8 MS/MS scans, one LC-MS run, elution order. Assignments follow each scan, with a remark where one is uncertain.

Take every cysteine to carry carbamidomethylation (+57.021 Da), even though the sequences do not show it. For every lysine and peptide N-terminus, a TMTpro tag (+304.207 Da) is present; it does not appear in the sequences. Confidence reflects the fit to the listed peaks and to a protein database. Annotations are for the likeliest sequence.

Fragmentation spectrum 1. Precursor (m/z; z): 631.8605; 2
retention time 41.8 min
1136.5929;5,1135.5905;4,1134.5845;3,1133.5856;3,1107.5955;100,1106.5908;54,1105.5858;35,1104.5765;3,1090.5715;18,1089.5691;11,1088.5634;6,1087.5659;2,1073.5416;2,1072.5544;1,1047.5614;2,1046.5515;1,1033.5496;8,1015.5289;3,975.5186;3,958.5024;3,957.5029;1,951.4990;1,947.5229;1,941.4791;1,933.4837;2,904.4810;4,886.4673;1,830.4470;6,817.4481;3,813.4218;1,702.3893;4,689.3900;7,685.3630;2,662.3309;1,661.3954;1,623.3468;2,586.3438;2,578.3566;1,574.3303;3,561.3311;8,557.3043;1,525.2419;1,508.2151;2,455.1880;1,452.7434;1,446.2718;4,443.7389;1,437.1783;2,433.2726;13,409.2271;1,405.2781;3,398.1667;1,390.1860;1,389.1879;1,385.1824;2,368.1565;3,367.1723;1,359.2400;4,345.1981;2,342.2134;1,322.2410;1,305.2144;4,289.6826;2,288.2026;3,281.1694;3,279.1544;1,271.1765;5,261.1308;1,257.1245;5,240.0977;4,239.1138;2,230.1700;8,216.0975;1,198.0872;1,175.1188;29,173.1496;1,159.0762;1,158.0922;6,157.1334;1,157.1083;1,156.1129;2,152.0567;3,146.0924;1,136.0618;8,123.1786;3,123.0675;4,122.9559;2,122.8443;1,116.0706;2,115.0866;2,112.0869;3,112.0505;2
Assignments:
| m/z | ion |
|---|---|
| 175.1188 | y1 +R |
| 288.2026 | y2 +L |
| 359.2400 | y3 +A |
| 446.2718 | y4 +S |
| 574.3303 | y5 +Q |
| 702.3893 | y6 +Q |
| 830.4470 | y7 +Q |
| 433.2726 | b1 +Q |
| 561.3311 | b2 +Q |
| 689.3900 | b3 +Q |
| 817.4481 | b4 +Q |
| 904.4810 | b5 +S |
| 975.5186 | b6 +A |
| 157.1083 | y1-H2O |
| 158.0922 | y1-NH3 |
| 271.1765 | y2-NH3 |
| 342.2134 | y3-NH3 |
| 557.3043 | y5-NH3 |
| 279.1544 | y5-NH3++ |
| 685.3630 | y6-NH3 |
| 813.4218 | y7-NH3 |
| 886.4673 | b5-H2O |
| 957.5029 | b6-H2O |
| 405.2781 | a1 |
| 661.3954 | a3 |
| 947.5229 | a6 |
| 623.3468 | precursor-NH3++ |
| 385.1824 | QQQ internal |
| 112.0869 | imm(R-NH3) |
| 305.2144 | cleaved tag |
Candidates:
  QQQQSALR (0.99)
Calculated monoisotopic mass: 1261.7063 Da | Precursor mass error: +0.1 ppm

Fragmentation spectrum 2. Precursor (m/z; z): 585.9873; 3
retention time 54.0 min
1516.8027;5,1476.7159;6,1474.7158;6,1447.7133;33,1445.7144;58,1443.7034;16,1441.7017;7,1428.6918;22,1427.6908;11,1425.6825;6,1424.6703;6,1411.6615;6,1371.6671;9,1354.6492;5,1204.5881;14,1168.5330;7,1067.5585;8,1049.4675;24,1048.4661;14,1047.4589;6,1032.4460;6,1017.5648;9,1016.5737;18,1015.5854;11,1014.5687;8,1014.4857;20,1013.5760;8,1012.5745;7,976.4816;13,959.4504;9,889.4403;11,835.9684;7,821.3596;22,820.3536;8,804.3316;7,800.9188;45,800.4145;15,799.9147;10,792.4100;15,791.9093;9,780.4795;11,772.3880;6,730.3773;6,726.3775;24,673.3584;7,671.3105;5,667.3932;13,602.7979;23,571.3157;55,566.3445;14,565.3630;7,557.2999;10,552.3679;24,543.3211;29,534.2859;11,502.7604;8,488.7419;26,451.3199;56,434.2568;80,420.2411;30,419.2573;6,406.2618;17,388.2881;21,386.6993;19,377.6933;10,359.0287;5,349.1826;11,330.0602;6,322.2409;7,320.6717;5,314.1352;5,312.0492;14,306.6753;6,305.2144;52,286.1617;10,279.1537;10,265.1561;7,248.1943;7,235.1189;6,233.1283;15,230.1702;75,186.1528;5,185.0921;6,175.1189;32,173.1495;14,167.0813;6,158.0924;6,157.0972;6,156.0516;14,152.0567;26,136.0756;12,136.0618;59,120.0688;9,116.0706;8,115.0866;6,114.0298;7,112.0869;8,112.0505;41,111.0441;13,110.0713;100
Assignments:
| m/z | ion |
|---|---|
| 451.3199 | y1 +K |
| 552.3679 | y2 +T |
| 667.3932 | y3 +D |
| 780.4795 | y4 +L |
| 419.2573 | b1 +N |
| 534.2859 | b2 +D |
| 976.4816 | b6 |
| 488.7419 | b6++ |
| 1204.5881 | b8 +LD |
| 602.7979 | b8++ |
| 673.3584 | b3-NH3 |
| 730.3773 | b4-NH3 |
| 959.4504 | b6-NH3 |
| 112.0869 | imm(R-NH3) |
| 305.2144 | cleaved tag |
Candidates:
  NDRGNDLDTK (0.90)
Calculated monoisotopic mass: 1754.9408 Da | Precursor mass error: -0.4 ppm

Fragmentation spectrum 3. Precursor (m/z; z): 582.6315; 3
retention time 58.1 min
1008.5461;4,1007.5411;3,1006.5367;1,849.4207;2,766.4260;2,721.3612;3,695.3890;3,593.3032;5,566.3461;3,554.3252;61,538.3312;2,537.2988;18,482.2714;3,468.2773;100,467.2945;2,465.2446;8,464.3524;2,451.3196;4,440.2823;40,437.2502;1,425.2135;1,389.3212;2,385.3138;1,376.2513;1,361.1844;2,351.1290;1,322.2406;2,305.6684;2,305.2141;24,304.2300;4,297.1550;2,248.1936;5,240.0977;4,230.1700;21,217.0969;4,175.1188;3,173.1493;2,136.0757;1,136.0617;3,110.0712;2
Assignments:
| m/z | ion |
|---|---|
| 451.3196 | y1 +K |
| 566.3461 | y2 +D |
| 695.3890 | y3 +E |
| 766.4260 | y4 +A |
| 465.2446 | b1 +C |
| 593.3032 | b2 +Q |
| 721.3612 | b3 +Q |
| 849.4207 | b4 +Q |
| 437.2502 | a1 |
| 305.2141 | cleaved tag |
Candidates:
  CQQQMAEDK (0.90)
Calculated monoisotopic mass: 1744.8733 Da | Precursor mass error: -0.4 ppm

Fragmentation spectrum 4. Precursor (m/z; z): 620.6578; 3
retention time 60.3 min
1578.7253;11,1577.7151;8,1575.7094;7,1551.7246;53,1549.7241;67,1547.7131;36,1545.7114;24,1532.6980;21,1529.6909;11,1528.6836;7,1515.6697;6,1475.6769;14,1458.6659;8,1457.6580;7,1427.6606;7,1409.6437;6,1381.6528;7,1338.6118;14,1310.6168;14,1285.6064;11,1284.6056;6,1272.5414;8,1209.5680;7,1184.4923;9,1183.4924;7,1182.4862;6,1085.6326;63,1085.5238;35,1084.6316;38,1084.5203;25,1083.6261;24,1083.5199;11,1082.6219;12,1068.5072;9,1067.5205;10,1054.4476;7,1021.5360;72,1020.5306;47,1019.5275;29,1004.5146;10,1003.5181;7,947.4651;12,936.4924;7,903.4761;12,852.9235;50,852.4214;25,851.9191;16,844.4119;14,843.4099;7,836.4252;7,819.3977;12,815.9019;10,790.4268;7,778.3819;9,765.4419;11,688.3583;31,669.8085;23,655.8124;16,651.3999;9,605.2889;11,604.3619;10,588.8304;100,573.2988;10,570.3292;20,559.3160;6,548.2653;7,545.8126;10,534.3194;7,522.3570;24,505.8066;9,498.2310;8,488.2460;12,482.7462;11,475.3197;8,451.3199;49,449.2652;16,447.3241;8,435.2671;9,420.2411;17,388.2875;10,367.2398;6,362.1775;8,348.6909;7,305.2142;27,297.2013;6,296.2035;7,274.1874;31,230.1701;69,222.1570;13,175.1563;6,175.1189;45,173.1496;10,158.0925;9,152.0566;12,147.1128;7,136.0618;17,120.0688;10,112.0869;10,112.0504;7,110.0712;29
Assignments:
| m/z | ion |
|---|---|
| 451.3199 | y1 +K |
| 522.3570 | y2 +A |
| 651.3999 | y3 +E |
| 765.4419 | y4 +N |
| 420.2411 | b1 +D |
| 836.4252 | b4 +REM |
| 482.7462 | b5++ +Q |
| 548.2653 | b6++ +M |
| 1209.5680 | b7 +N |
| 605.2889 | b7++ |
| 1338.6118 | b8 +E |
| 669.8085 | b8++ |
| 1409.6437 | b9 +A |
| 559.3160 | b2-NH3 |
| 688.3583 | b3-NH3 |
| 819.3977 | b4-NH3 |
| 947.4651 | b5-NH3 |
| 1310.6168 | a8 |
| 1381.6528 | a9 |
| 112.0869 | imm(R-NH3) |
| 305.2142 | cleaved tag |
Candidates:
  DREMQMNEAK (0.90)
Calculated monoisotopic mass: 1858.9526 Da | Precursor mass error: -0.6 ppm

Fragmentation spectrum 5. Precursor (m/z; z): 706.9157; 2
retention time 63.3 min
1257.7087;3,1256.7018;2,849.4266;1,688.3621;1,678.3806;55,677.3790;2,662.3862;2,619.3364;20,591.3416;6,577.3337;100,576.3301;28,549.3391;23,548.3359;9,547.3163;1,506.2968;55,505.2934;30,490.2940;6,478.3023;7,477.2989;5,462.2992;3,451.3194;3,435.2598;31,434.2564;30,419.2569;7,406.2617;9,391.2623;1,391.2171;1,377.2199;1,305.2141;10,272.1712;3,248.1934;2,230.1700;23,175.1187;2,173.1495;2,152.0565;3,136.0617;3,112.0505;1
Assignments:
| m/z | ion |
|---|---|
| 451.3194 | y1 +K |
| 406.2617 | b1 +T |
| 849.4266 | b5 |
| 305.2141 | cleaved tag |
Candidates:
  TQEGELK (0.65)
  EATAREK (0.10)
  another sequence or form (0.25)
The evidence is split between these peptides.

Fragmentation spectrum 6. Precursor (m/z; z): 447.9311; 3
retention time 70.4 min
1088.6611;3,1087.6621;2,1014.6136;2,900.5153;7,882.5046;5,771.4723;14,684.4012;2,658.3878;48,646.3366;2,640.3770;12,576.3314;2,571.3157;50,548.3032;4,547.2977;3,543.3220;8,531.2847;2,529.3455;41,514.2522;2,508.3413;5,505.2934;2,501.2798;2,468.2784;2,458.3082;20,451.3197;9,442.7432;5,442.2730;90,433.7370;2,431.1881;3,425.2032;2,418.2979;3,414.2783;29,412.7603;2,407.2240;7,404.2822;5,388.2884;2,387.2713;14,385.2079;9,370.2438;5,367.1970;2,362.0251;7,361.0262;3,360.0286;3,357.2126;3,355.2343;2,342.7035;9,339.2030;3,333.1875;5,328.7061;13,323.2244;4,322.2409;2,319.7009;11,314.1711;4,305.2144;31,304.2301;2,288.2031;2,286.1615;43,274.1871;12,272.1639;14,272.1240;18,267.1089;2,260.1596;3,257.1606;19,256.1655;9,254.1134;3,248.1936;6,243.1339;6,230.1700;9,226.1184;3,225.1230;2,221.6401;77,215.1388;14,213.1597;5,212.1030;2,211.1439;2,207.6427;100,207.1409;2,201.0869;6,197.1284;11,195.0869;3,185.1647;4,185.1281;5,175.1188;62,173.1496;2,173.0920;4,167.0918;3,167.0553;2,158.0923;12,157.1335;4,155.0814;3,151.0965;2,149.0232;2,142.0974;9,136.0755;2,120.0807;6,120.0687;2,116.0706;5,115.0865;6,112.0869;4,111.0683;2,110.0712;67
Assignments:
| m/z | ion |
|---|---|
| 175.1188 | y1 +R |
| 274.1871 | y2 +V |
| 387.2713 | y3 +I |
| 458.3082 | y4 +A |
| 529.3455 | y5 +A |
| 658.3878 | y6 +E |
| 771.4723 | y7 +I |
| 900.5153 | y8 +E |
| 442.2730 | b1 +H |
| 221.6401 | b1++ |
| 571.3157 | b2 +E |
| 286.1615 | b2++ |
| 684.4012 | b3 +I |
| 342.7035 | b3++ |
| 407.2240 | b4++ +E |
| 442.7432 | b5++ +A |
| 158.0923 | y1-NH3 |
| 257.1606 | y2-NH3 |
| 370.2438 | y3-NH3 |
| 640.3770 | y6-H2O |
| 882.5046 | y8-H2O |
| 433.7370 | b5-H2O++ |
| 414.2783 | a1 |
| 543.3220 | a2 |
| 157.1335 | AI-CO internal |
| 173.0920 | EA-CO internal |
| 185.1281 | AI internal |
| 185.1647 | IV-CO internal |
| 201.0869 | EA internal |
| 213.1597 | IV internal |
| 215.1388 | EI-CO internal |
| 225.1230 | EI-H2O internal |
| 243.1339 | EI internal |
| 254.1134 | EAA-H2O internal |
| 256.1655 | AAI internal |
| 272.1240 | EAA internal |
| 314.1711 | IEA internal |
| 355.2343 | AAIV internal |
| 385.2079 | IEAA internal |
| 110.0712 | imm(H) |
| 112.0869 | imm(R-NH3) |
| 305.2144 | cleaved tag |
Candidates:
  HEIEAAIVR (0.99)
Calculated monoisotopic mass: 1340.7737 Da | Precursor mass error: -1.7 ppm

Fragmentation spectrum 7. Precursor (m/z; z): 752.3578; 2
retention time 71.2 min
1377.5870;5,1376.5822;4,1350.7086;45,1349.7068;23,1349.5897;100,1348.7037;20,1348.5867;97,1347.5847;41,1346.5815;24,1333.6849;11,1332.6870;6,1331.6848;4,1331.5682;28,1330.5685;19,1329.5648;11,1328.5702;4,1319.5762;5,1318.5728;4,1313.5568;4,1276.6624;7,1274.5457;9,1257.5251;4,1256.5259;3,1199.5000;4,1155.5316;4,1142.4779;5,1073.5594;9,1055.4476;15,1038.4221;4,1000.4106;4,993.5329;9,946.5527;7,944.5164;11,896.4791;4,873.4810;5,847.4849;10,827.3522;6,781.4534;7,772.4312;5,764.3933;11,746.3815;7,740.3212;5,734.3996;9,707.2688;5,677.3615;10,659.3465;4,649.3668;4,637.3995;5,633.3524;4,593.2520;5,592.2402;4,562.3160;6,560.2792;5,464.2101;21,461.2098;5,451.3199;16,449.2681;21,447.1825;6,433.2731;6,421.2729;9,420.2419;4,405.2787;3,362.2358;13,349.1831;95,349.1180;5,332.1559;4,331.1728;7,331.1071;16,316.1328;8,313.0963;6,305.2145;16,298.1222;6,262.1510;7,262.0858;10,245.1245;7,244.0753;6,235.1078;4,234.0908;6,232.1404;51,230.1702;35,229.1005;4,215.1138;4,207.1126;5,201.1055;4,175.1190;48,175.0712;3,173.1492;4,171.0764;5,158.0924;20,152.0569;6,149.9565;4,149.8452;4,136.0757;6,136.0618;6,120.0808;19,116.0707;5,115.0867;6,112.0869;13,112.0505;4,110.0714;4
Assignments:
| m/z | ion |
|---|---|
| 175.1190 | y1 +R |
| 262.1510 | y2 +S |
| 349.1831 | y3 +S |
| 464.2101 | y4 +D |
| 593.2520 | y5 +E |
| 740.3212 | y6 +F |
| 827.3522 | y7 +S |
| 1055.4476 | y9 +PM |
| 1142.4779 | y10 +S |
| 362.2358 | b1 +G |
| 449.2681 | b2 +S |
| 677.3615 | b4 +PM |
| 764.3933 | b5 +S |
| 1155.5316 | b8 +FED |
| 158.0924 | y1-NH3 |
| 245.1245 | y2-NH3 |
| 331.1728 | y3-H2O |
| 332.1559 | y3-NH3 |
| 447.1825 | y4-NH3 |
| 1038.4221 | y9-NH3 |
| 659.3465 | b4-H2O |
| 746.3815 | b5-H2O |
| 421.2729 | a2 |
| 649.3668 | a4 |
| 298.1222 | SPM-H2O internal |
| 316.1328 | SPM internal |
| 592.2402 | PMSFE internal |
| 707.2688 | PMSFED internal |
| 112.0869 | imm(R-NH3) |
| 120.0808 | imm(F) |
| 305.2145 | cleaved tag |
Candidates:
  GSPMSFEDSSR (0.99)
Calculated monoisotopic mass: 1502.6996 Da | Precursor mass error: +1.0 ppm

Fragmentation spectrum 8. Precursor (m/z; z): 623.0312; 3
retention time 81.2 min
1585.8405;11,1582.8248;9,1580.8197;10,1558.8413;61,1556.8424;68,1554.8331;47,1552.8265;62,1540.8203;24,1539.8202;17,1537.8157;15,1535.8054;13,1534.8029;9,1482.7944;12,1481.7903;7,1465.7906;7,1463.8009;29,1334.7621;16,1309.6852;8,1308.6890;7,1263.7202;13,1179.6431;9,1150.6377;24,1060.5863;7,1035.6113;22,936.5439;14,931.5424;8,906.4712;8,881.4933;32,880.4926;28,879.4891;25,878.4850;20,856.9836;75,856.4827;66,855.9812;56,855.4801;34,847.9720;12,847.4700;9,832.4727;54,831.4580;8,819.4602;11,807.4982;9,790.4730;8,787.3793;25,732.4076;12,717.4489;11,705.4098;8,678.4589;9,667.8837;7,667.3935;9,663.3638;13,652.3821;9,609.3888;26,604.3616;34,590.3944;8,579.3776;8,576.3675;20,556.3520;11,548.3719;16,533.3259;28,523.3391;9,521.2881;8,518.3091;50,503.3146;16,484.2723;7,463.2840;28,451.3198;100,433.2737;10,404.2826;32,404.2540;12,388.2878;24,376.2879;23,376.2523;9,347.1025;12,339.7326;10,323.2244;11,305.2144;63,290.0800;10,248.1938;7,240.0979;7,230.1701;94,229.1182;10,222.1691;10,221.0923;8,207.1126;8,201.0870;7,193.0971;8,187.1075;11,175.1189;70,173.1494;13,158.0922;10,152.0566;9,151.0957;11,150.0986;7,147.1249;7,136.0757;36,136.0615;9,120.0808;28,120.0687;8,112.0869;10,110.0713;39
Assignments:
| m/z | ion |
|---|---|
| 175.1189 | y1 +R |
| 678.4589 | y3 +AK |
| 339.7326 | y3++ |
| 807.4982 | y4 +E |
| 404.2540 | y4++ |
| 936.5439 | y5 +E |
| 1035.6113 | y6 +V |
| 518.3091 | y6++ |
| 1150.6377 | y7 +D |
| 1263.7202 | y8 +I |
| 1334.7621 | y9 +A |
| 667.8837 | y9++ |
| 1463.8009 | y10 +E |
| 732.4076 | y10++ |
| 404.2826 | b1 +V |
| 533.3259 | b2 +E |
| 604.3616 | b3 +A |
| 717.4489 | b4 +I |
| 832.4727 | b5 +D |
| 931.5424 | b6 +V |
| 1060.5863 | b7 +E |
| 158.0922 | y1-NH3 |
| 590.3944 | y2-NH3 |
| 790.4730 | y4-NH3 |
| 376.2879 | a1 |
| 576.3675 | a3 |
| 112.0869 | imm(R-NH3) |
| 305.2144 | cleaved tag |
Candidates:
  VEAIDVEEAKR (0.99)
Calculated monoisotopic mass: 1866.0708 Da | Precursor mass error: +0.5 ppm

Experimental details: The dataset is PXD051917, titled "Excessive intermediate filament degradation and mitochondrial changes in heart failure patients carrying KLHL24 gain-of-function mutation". Origin (species): Homo sapiens. The digestion used trypsin. Spectra were acquired by HCD fragmentation; the instrument was Orbitrap Exploris 480.